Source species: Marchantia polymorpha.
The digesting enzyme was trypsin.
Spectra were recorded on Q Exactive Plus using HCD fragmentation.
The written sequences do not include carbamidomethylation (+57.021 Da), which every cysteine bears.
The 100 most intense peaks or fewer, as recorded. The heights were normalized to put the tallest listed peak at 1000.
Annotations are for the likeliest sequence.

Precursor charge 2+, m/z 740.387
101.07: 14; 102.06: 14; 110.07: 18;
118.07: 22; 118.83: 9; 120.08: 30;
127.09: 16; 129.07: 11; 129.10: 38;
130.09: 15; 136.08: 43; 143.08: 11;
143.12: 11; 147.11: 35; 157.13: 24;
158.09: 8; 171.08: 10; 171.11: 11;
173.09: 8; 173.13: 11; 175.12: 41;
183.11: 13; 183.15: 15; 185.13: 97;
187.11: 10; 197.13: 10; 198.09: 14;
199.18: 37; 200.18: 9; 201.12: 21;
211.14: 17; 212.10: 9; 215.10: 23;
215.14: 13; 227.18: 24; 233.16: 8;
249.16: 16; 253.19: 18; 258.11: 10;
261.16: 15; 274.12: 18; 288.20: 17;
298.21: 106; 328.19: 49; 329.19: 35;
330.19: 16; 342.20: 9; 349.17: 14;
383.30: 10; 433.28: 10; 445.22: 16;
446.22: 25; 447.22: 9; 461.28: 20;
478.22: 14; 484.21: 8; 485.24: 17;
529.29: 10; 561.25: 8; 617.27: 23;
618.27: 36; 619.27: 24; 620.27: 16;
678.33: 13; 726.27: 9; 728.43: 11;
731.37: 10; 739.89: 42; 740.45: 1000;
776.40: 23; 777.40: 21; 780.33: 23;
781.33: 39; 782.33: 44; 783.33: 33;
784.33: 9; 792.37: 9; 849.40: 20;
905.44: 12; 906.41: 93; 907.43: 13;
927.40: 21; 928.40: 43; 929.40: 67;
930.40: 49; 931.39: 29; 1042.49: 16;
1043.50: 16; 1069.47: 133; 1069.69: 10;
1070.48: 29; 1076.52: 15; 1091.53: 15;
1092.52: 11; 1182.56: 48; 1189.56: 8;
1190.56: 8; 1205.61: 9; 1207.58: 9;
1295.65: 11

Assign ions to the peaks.
102.06 imm. E
129.10 y1-18
130.09 y1-17
136.08 imm. Y
147.11 y1
157.13 a2
185.13 b2
298.21 b3
349.17 y3
461.28 ALLY internal
478.22 y4
678.33 y6
792.37 y7
849.40 y8
906.41 y9
1069.47 y10
1070.48 y10 iso1
1182.56 y11
1295.65 y12

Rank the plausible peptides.
IALLYGGNSLESDK, probability 0.99

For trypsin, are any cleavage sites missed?
There are none.

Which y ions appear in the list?
y1, y3, y4, y6, y7, y8, y9, y10, y11 and y12.

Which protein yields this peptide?
Uncharacterized protein (AXG93_496s1330, A0A176VQB0), residues 289 to 302.

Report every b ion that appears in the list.
b2 and b3.